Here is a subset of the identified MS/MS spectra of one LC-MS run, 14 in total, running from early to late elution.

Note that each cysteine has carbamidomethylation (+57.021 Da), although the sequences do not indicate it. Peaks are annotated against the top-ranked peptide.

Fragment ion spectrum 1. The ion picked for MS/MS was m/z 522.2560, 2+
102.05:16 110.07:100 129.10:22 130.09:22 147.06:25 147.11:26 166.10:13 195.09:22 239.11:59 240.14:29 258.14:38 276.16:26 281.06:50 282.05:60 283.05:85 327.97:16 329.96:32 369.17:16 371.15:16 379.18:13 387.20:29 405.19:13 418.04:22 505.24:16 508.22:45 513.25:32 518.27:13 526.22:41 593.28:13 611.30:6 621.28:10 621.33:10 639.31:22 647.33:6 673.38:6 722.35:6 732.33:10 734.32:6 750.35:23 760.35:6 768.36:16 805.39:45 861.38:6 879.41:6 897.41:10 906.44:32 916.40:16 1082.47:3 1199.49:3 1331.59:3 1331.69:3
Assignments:
y1: 147.11
y2: 276.16
y3: 405.19
y4: 518.27
y5: 647.33
y7: 805.39
y8: 906.44
b2: 239.11
b5: 526.22
b6: 639.31
b7: 768.36
b8: 897.41
y1-H2O: 129.10
y1-NH3: 130.09
y2-H2O: 258.14
b4-H2O: 379.18
b5-H2O: 508.22
b7-H2O: 750.35
p-H2O^2: 513.25
Imm-E: 102.05
Imm-H: 110.07
First choice: HTASEIEEK
Confidence: very high
Runners-up: none
Modified residues: none; Intensity explained: 53%; Backbone bonds with an ion: 7 of 8; Species: Oryctolagus cuniculus

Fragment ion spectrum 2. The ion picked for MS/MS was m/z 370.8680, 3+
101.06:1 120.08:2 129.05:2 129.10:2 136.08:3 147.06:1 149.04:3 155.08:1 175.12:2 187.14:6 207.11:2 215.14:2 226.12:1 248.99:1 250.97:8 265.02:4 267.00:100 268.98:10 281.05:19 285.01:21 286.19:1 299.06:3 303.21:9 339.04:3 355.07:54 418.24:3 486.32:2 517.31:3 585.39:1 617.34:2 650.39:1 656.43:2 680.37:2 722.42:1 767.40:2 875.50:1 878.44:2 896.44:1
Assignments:
y1: 175.12
y2: 303.21
y3: 418.24
y4: 517.31
y5: 680.37
y6: 767.40
y7: 896.44
b2: 215.14
y2-NH3: 286.19
y7-H2O: 878.44
a2: 187.14
Imm-Y: 136.08
First choice: TIESYVDKR
Confidence: high
Runners-up: none
Modified residues: none; Intensity explained: 13%; Backbone bonds with an ion: 7 of 8

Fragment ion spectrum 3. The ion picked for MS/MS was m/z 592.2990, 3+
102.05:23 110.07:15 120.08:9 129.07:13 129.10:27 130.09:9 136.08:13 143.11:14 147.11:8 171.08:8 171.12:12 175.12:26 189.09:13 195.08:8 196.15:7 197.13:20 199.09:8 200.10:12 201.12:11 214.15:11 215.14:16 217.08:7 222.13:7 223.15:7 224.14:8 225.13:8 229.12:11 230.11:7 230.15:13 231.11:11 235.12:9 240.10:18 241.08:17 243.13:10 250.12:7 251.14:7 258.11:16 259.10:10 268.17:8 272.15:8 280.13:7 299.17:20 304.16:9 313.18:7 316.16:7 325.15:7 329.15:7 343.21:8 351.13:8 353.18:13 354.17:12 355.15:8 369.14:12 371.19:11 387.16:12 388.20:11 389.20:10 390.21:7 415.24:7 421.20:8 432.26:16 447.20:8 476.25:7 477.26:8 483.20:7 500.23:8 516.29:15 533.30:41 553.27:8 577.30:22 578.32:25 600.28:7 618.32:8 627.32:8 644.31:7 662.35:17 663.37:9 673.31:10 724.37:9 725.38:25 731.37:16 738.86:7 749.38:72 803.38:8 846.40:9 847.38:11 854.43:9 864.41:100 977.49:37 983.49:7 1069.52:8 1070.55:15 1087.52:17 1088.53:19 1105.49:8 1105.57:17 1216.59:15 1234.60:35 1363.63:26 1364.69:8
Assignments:
y1: 175.12
y2: 304.16
y3: 432.26
y4: 533.30
y5: 662.35
y6: 749.38
y7: 864.41
y8: 977.49
y9: 1105.57
y9^2: 553.27
y10: 1234.60
y11: 1363.63
y12^2: 738.86
b2: 171.12
b3: 299.17
y3-NH3: 415.24
y4-NH3: 516.29
y6-H2O: 731.37
y7-H2O: 846.40
y7-NH3: 847.38
y9-H2O: 1087.52
y9-NH3: 1088.53
y10-H2O: 1216.59
y11-H2O^2: 673.31
internal AQ: 200.10
internal LE-CO: 215.14
internal LE-H2O: 225.13
internal TK: 230.15
internal LE: 243.13
internal QLE-H2O: 353.18
internal QLE: 371.19
internal QLEE: 500.23
Imm-E: 102.05
First choice: VAQLEEQLDSETKER
Confidence: very high
Runners-up: none
Modified residues: none; Intensity explained: 50%; Backbone bonds with an ion: 13 of 14; Species: Oryctolagus cuniculus

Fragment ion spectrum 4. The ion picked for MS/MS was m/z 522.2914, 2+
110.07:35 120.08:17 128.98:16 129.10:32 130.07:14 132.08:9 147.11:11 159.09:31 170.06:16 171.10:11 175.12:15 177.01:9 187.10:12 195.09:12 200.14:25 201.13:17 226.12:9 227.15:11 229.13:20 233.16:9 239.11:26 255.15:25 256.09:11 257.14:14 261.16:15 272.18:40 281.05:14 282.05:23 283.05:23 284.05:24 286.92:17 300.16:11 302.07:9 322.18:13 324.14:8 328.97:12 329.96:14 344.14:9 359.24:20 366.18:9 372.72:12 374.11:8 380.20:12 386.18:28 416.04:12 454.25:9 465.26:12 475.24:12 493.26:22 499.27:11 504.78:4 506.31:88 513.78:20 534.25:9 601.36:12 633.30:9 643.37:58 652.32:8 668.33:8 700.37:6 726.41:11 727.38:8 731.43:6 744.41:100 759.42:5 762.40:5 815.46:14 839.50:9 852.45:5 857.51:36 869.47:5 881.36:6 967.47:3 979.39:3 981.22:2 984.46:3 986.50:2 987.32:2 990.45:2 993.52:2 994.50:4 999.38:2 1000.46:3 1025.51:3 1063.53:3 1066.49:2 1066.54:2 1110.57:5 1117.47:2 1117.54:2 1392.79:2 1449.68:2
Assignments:
y1: 175.12
y3: 359.24
y4: 506.31
y5: 643.37
y5^2: 322.18
y6: 744.41
y6^2: 372.72
y7: 857.51
b7: 869.47
y2-NH3: 229.13
y6-H2O: 726.41
y6-NH3: 727.38
y7-H2O: 839.50
a2: 272.18
p-NH3^2: 513.78
internal FL-CO: 233.16
internal TH: 239.11
internal FL: 261.16
internal THF: 386.18
Imm-H: 110.07
Imm-F: 120.08
Imm-W: 159.09
First choice: WLTHFLAR
Confidence: very high
Runners-up: none
Modified residues: none; Intensity explained: 48%; Backbone bonds with an ion: 6 of 7; Species: Oryctolagus cuniculus

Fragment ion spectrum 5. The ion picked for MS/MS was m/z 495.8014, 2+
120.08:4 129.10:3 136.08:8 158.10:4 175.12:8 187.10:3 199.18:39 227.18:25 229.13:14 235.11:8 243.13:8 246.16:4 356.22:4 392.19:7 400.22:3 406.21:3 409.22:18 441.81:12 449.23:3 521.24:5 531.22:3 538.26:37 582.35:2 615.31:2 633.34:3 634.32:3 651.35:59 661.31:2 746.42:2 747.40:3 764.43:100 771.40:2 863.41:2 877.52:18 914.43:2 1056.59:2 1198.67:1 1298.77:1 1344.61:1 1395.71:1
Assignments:
y1: 175.12
y2: 246.16
y3: 409.22
y4: 538.26
y5: 651.35
y6: 764.43
y7: 877.52
b2: 227.18
y2-NH3: 229.13
y3-NH3: 392.19
y4-NH3: 521.24
y5-H2O: 633.34
y5-NH3: 634.32
y6-H2O: 746.42
a2: 199.18
internal YA: 235.11
internal LE: 243.13
internal ILE: 356.22
Imm-Y: 136.08
First choice: LLILEYAR
Confidence: very high
Runners-up: none
Modified residues: none; Intensity explained: 86%; Backbone bonds with an ion: 7 of 7; Species: Oryctolagus cuniculus

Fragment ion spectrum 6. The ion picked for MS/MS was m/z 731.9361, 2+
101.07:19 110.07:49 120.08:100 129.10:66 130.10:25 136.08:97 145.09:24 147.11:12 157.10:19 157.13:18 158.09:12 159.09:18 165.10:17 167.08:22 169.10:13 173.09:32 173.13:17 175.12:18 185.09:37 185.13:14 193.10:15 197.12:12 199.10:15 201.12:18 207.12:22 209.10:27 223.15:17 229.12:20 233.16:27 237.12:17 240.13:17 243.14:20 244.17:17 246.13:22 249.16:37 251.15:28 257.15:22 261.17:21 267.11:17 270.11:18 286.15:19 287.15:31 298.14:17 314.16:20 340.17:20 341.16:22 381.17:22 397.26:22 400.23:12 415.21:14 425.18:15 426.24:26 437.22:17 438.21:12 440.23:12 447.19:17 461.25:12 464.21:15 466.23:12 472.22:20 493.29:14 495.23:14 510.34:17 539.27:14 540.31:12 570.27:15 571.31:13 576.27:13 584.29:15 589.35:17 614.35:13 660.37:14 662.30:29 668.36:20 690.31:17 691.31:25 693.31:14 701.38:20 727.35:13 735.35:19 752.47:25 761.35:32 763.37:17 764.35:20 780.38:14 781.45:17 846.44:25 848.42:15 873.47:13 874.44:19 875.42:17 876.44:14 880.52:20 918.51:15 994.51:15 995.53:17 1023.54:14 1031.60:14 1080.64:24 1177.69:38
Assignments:
y1: 147.11
y3: 397.26
y4: 510.34
y6: 752.47
y7: 880.52
y9: 1080.64
y10: 1177.69
y10^2: 589.35
b2: 173.09
y1-H2O: 129.10
a2: 145.09
Imm-Q: 101.07
Imm-H: 110.07
First choice: TALPSLQLELHLK
Confidence: high
Runners-up: none
Modified residues: none; Intensity explained: 17%; Backbone bonds with an ion: 8 of 12; Species: Oryctolagus cuniculus

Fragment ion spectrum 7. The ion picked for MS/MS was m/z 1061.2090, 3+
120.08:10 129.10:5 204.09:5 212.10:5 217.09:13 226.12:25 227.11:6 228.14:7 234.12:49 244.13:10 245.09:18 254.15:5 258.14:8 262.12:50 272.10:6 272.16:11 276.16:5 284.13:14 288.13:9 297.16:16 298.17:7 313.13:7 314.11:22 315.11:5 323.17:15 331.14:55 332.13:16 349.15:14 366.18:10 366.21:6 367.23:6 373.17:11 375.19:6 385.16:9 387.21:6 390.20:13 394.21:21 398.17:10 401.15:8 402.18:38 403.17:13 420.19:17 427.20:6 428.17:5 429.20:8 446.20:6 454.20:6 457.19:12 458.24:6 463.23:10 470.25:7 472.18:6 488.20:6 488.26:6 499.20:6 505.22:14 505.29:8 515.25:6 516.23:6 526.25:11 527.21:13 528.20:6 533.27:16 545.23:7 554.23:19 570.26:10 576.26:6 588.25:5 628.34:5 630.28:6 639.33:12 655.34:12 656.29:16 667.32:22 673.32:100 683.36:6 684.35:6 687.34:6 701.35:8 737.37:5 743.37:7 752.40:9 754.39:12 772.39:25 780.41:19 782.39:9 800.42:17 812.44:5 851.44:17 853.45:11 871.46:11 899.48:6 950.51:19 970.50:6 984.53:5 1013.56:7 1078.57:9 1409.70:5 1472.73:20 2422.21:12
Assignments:
y2: 276.16
y3: 390.20
y4: 505.22
y5: 576.26
y6: 673.32
y7: 772.39
y9: 1013.56
y14: 1472.73
y23: 2422.21
b2: 262.12
b3: 349.15
b4: 420.19
b5: 533.27
y1-H2O: 129.10
y2-H2O: 258.14
y3-NH3: 373.17
y4-NH3: 488.20
y6-NH3: 656.29
b2-NH3: 245.09
b3-H2O: 331.14
b3-NH3: 332.13
b4-H2O: 402.18
b6-H2O: 628.34
b7-NH3: 743.37
b13-NH3: 1409.70
a2: 234.12
internal NP: 212.10
internal PQ: 226.12
internal IN: 228.14
internal DK: 244.13
internal PQA: 297.16
internal PPQ: 323.17
internal CIL: 387.21
internal PPQA: 394.21
internal PADN: 398.17
internal PQAC: 457.19
internal ACIL: 458.24
internal PADNE: 527.21
internal PPQACI: 667.32
internal PQACIL: 683.36
Imm-F: 120.08
First choice: NFSAIINPPQACILAVGASEDKLVPADNEK
Confidence: high
Runners-up: none
Modified residues: only the fixed ones; Intensity explained: 58%; Backbone bonds with an ion: 13 of 29; Species: Oryctolagus cuniculus

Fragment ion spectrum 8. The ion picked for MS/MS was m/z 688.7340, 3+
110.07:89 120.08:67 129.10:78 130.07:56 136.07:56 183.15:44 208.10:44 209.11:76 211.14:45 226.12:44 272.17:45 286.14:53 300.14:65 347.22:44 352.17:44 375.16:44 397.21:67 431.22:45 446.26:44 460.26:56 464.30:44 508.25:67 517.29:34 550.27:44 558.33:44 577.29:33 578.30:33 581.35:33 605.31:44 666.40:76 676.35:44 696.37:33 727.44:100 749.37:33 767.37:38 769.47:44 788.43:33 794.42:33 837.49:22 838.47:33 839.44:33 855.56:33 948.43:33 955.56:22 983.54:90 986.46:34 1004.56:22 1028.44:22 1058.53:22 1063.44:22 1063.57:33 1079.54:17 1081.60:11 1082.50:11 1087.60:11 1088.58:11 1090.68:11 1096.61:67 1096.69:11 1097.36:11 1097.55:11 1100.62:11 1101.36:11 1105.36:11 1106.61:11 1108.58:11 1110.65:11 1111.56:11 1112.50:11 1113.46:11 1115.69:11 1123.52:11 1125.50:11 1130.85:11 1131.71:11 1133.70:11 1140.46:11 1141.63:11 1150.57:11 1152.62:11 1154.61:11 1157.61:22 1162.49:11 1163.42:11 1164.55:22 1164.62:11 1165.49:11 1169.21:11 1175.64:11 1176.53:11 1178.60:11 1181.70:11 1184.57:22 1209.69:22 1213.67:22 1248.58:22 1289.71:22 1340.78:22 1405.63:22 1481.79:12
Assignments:
y4: 446.26
y5: 517.29
y7: 727.44
b7: 666.40
b10: 983.54
b11: 1096.61
b12: 1209.69
y8-H2O: 837.49
y8-NH3: 838.47
a12: 1181.70
First choice: KGPNIVGPYGLLQPIADAIK
Confidence: high
Runners-up: none
Modified residues: none; Intensity explained: 16%; Backbone bonds with an ion: 7 of 19

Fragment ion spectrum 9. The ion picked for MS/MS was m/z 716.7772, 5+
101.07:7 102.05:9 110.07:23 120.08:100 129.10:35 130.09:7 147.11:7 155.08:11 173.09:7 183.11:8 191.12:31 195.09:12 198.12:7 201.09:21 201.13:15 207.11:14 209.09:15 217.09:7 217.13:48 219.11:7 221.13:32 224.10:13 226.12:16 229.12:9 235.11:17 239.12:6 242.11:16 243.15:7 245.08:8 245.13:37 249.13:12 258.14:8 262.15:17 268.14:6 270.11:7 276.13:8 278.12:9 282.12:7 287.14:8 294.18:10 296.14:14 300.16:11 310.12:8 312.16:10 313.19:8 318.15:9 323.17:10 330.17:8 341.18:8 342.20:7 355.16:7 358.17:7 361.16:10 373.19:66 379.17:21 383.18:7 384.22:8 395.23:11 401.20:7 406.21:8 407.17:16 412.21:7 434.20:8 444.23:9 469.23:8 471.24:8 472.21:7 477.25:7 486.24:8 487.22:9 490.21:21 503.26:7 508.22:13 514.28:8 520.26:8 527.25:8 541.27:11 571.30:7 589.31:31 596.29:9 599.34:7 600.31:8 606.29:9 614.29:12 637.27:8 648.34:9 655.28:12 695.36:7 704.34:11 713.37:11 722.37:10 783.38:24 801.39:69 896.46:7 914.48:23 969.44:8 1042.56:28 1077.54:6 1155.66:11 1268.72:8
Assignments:
y1: 147.11
y2: 294.18
y3: 395.23
y5: 589.31
y6: 704.34
y7: 801.39
y7^2: 401.20
y8: 914.48
y9: 1042.56
y10: 1155.66
y11: 1268.72
b2: 219.11
y1-H2O: 129.10
y1-NH3: 130.09
y4-H2O: 514.28
y5-H2O: 571.30
y7-H2O: 783.38
y8-H2O: 896.46
a2: 191.12
p-NH3^5: 713.37
internal PGS-H2O: 224.10
internal PGS: 242.11
internal SVA: 258.14
internal PDG: 270.11
internal GHT-H2O: 278.12
internal GHT: 296.14
internal PGSV: 341.18
internal DLL: 342.20
internal PFQ: 373.19
internal PDGH: 407.17
internal EDLL: 471.24
internal SFNK: 477.25
internal NKED: 487.22
internal PDGHT: 508.22
internal PFQPGS: 614.29
internal PDGHTF: 655.28
Imm-E: 102.05
Imm-H: 110.07
Imm-F: 120.08
First choice: AFPFQPGSVAEVTFSFNKEDLLIKLPDGHTFK
Confidence: high
Runners-up: none
Modified residues: none; Intensity explained: 51%; Backbone bonds with an ion: 11 of 31; Species: Oryctolagus cuniculus

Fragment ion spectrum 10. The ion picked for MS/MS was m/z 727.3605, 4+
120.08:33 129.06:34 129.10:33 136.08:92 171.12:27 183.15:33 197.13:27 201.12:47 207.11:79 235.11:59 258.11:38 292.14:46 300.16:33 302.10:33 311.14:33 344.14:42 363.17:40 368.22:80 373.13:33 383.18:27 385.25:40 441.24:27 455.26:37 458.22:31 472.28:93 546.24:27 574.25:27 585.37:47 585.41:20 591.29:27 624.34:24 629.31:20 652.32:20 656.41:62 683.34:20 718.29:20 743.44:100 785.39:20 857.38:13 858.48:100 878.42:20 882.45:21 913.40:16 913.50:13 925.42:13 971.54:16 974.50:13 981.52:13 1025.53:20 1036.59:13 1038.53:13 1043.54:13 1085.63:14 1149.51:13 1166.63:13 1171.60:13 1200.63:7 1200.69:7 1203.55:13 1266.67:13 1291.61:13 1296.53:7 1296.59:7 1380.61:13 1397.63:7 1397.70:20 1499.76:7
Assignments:
y3: 385.25
y4: 472.28
y5: 585.37
y6: 656.41
y7: 743.44
y8: 858.48
y9: 971.54
y11: 1200.63
b4: 363.17
y3-NH3: 368.22
y4-NH3: 455.26
y13-CH4SO: 1397.70
a2: 207.11
internal GAE: 258.11
internal AEV: 300.16
internal DDA: 302.10
Imm-Y: 136.08
First choice: AYGAEVAAALDDAVKNM(+15.99)DNLDSALSPLR
Confidence: high
Runners-up: none
Modified residues: oxidation on M17; Intensity explained: 46%; Backbone bonds with an ion: 9 of 27; Species: Oryctolagus cuniculus

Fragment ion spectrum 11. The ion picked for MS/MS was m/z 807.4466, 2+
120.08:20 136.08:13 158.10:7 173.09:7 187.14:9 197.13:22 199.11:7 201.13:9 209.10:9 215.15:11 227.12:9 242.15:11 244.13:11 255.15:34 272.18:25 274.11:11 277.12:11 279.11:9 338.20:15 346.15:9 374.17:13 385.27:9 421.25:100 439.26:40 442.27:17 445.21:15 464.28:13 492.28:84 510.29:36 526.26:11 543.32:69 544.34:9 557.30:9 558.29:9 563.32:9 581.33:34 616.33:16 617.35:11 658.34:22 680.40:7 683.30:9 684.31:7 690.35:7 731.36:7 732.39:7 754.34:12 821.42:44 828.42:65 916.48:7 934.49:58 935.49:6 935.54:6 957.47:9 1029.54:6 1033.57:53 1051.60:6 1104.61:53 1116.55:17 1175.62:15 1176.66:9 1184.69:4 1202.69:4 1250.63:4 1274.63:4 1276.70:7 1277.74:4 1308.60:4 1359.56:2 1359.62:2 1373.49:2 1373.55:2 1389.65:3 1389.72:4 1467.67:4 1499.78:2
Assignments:
y4: 442.27
y5: 543.32
y6: 658.34
y7: 821.42
y8: 934.49
y9: 1033.57
y10: 1104.61
y11: 1175.62
y12: 1276.70
b3: 338.20
b4: 439.26
b5: 510.29
b6: 581.33
b7: 680.40
y2-NH3: 255.15
y8-H2O: 916.48
b4-H2O: 421.25
b5-H2O: 492.28
b6-H2O: 563.32
a2: 197.13
internal TA: 173.09
Imm-Y: 136.08
First choice: (-17.03)-QILTAAVLYDTGLPR
Confidence: very high
Runners-up: none
Modified residues: cyclisation to pyroglutamate on the N-terminus; Intensity explained: 60%; Backbone bonds with an ion: 9 of 14; Species: Oryctolagus cuniculus

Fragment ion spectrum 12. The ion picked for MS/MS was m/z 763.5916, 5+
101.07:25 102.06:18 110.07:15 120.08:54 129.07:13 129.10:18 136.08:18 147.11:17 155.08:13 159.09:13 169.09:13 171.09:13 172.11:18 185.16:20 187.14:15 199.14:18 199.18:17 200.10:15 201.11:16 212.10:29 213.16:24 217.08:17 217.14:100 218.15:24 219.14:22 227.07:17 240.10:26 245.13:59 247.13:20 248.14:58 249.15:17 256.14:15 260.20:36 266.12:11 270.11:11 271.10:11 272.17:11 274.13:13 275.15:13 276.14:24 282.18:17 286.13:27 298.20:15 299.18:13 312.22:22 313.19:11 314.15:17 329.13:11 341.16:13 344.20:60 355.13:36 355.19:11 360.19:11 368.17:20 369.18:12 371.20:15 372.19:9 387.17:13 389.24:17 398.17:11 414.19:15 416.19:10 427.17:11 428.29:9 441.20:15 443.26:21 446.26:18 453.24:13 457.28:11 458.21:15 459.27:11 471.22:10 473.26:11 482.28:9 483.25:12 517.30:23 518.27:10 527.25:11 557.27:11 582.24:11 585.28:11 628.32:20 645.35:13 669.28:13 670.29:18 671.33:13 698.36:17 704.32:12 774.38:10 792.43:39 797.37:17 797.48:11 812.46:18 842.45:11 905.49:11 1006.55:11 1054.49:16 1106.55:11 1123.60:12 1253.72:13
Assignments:
y1: 147.11
y2: 260.20
y3: 389.24
y4: 446.26
y5: 517.30
y6: 645.35
y7: 792.43
y8: 905.49
y9: 1006.55
b2: 245.13
b3: 344.20
b4: 443.26
b11: 1253.72
y1-H2O: 129.10
y6-NH3: 628.32
a2: 217.14
internal RDP: 369.18
Imm-Q: 101.07
Imm-E: 102.06
Imm-F: 120.08
First choice: MLVVLLQANRDPDSGIDTAQVEQDAQTLFQAGELK
Confidence: high
Runners-up: none
Modified residues: none; Intensity explained: 32%; Backbone bonds with an ion: 13 of 34; Species: Oryctolagus cuniculus

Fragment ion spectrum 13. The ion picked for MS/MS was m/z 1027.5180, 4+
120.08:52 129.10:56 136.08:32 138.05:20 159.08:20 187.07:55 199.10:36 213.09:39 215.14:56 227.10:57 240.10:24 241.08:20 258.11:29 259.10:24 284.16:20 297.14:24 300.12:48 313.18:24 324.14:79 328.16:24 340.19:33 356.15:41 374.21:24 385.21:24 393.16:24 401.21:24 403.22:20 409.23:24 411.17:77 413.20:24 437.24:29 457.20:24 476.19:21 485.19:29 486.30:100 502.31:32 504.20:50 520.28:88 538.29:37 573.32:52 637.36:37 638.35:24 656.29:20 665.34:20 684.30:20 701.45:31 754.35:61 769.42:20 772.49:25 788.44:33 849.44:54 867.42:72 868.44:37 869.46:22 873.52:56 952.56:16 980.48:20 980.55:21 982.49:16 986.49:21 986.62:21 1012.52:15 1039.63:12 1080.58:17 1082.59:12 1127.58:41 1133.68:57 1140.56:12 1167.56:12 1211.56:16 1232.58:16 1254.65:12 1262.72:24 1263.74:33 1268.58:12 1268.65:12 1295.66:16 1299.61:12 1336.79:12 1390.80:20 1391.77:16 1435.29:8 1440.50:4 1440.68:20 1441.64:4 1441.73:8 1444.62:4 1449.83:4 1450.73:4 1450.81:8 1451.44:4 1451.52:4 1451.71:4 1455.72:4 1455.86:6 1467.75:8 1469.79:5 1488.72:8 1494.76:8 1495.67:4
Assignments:
y4: 486.30
y5: 573.32
y10: 1167.56
y11: 1268.58
y13: 1440.68
b2: 187.07
b7: 754.35
b8: 867.42
b10: 1127.58
b13: 1450.73
y1-H2O: 129.10
y16-H2O^2: 868.44
b4-H2O: 393.16
b23-H2O^2: 1268.65
internal SPV: 284.16
internal PPEI: 437.24
internal PPEIT: 538.29
Imm-F: 120.08
Imm-Y: 136.08
First choice: DAHSPVFLIFPPEITVPDYQSTVITATSYESQSPLEK
Confidence: high
Runners-up: none
Modified residues: none; Intensity explained: 27%; Backbone bonds with an ion: 10 of 36; Species: Oryctolagus cuniculus

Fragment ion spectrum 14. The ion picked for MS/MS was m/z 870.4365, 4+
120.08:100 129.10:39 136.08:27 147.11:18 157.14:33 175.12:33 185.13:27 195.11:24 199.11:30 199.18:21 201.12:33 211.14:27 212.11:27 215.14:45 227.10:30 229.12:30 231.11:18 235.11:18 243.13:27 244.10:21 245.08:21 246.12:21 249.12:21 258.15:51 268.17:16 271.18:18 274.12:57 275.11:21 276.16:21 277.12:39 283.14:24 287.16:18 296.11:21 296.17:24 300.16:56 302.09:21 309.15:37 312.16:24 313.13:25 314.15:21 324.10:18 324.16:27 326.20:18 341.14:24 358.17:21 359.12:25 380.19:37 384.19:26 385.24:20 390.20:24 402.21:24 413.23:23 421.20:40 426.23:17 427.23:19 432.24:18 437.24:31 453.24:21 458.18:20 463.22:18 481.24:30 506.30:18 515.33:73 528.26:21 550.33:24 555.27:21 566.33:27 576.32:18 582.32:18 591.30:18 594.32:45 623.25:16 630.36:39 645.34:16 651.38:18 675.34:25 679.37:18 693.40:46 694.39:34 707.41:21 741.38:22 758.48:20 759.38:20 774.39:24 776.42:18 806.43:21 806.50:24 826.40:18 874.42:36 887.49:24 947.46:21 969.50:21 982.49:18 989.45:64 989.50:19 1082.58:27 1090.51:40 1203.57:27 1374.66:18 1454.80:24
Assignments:
y1: 175.12
y5: 515.33
y6: 630.36
y8: 874.42
y9: 989.45
y10: 1090.51
y11: 1203.57
b2: 211.14
b6: 594.32
b7: 707.41
b10: 1082.58
y2-NH3: 271.18
y7-H2O: 741.38
b6-H2O: 576.32
a6: 566.33
internal PNA: 283.14
internal PPN: 309.15
internal EDGG: 359.12
internal ATLV: 385.24
Imm-F: 120.08
First choice: IPPNATLVFEVELFEFKGEDLTDDEDGGIIR
Confidence: high
Runners-up: none
Modified residues: none; Intensity explained: 27%; Backbone bonds with an ion: 11 of 30; Species: Oryctolagus cuniculus

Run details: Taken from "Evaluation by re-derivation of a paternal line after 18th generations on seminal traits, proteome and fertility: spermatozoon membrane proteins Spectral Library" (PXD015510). The sample is from Oryctolagus cuniculus cuniculus. The study asks whether 18 generations of selection for daily growth in a paternal rabbit line changed seminal traits, seminal plasma and sperm proteome, and fertility, comparing two groups re-derived from vitrified embryos. This dataset is the spectral library for spermatozoon membrane proteins, built from a pool of all membrane samples. The sample: strain: paternal line R; material: spermatozoa. The peptides result from digestion with trypsin. The instrument used was TripleTOF 5600.